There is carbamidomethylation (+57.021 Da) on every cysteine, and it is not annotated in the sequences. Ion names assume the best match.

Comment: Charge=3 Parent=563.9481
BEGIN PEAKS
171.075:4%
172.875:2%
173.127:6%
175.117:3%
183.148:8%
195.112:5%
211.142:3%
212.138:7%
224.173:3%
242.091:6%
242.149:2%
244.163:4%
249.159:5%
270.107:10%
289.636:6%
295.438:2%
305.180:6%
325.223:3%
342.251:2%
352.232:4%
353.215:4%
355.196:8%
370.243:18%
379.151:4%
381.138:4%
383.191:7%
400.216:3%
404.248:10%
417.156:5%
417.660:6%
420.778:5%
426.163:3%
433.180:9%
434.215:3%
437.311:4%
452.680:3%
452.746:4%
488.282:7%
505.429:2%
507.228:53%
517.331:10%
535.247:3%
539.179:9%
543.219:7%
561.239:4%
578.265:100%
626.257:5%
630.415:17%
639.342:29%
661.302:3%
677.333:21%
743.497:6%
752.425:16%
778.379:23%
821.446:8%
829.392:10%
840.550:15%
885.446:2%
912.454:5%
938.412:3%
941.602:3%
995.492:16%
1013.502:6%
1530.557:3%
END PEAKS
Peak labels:
175.117,y1
507.228,y4
578.265,y5
289.636,y5 2+
677.333,y6
778.379,y7
938.412,y8
370.243,b3
639.342,b6
752.425,b7
912.454,b8
1013.502,b9
433.180,y3-NH3
561.239,y5-NH3
224.173,b2-H2O
352.232,b3-H2O
353.215,b3-NH3
995.492,b9-H2O
342.251,a3
242.149,int. LQ
270.107,int. PGD
383.191,int. PGDL
543.219,int. PGDLC
Best candidate: KLQPGDLCTVAGW[+31.9898]GR
Confidence in the match: strong, 85%
Alternative assignments: anything else, very weak, 15%
Chemical formula: C72H116N22O23S | Mass error: -4.7 ppm | Intensity explained: 61% | Bonds covered: 8 of 14 | Protein: Cathepsin G (Ctsg, P28293) | Residues: 135-149 | Order taken from the database: K1-Q3, P4-D6, G12-G14

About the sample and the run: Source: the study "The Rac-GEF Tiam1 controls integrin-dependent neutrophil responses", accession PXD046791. Taxon: Mus musculus. Experimental condition: material: neutrophils; treatment: fMLP; bait GST-Rac1-G15A; extract: GST-Rac1-G15A pull-down, high-pH reversed-phase fractions. The peptides result from digestion with trypsin. Spectra were acquired by HCD fragmentation; the instrument was Orbitrap Fusion Lumos.